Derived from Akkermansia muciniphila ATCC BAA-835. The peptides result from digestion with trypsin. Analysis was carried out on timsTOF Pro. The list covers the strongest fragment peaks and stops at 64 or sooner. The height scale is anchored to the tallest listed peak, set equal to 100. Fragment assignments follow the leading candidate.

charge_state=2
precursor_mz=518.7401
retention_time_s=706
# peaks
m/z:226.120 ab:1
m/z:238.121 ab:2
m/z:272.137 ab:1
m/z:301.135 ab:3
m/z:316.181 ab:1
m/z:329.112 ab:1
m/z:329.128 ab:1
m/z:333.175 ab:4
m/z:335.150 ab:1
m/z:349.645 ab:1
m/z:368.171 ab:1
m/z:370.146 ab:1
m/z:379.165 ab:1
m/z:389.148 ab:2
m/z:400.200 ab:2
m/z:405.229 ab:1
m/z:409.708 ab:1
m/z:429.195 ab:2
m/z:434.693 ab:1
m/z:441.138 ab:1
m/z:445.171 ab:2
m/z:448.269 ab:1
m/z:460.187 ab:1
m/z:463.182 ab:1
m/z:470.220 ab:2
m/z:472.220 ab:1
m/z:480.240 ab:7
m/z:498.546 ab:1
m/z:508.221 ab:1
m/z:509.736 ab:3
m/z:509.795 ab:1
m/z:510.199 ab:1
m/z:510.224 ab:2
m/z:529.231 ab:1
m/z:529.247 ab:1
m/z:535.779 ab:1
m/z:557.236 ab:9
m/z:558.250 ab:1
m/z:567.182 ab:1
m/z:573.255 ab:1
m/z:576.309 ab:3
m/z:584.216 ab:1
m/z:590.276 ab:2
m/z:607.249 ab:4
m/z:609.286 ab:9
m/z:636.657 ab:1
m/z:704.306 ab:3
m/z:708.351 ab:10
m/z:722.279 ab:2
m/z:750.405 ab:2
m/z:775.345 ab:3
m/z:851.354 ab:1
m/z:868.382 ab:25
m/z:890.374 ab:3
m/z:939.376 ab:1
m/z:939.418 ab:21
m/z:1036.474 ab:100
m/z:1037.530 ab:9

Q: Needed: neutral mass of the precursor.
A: M = (m/z − 1.00728) × 2 = 1035.466 Da.

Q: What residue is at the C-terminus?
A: Lysine [K].

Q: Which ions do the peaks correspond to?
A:
  301.135 a3
  329.128 b3
  333.175 y3
  389.148 int. C(cam)VE
  434.693 y7++
  460.187 int. AC(cam)VE
  463.182 int. EFAD
  470.220 y8++
  480.240 y4
  509.736 prec-H2O++
  510.224 prec-NH3++
  557.236 b5
  609.286 y5
  704.306 b6
  708.351 y6
  775.345 b7
  851.354 y7-NH3
  868.382 y7
  890.374 b8
  939.418 y8
  1036.474 prec

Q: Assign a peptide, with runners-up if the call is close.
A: PAC(cam)VEFADK [very high, 99%]

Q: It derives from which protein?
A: Chaperone protein DnaJ (dnaJ, B2UL09), residues 369 to 377.

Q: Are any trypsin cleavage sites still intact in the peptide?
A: No missed sites.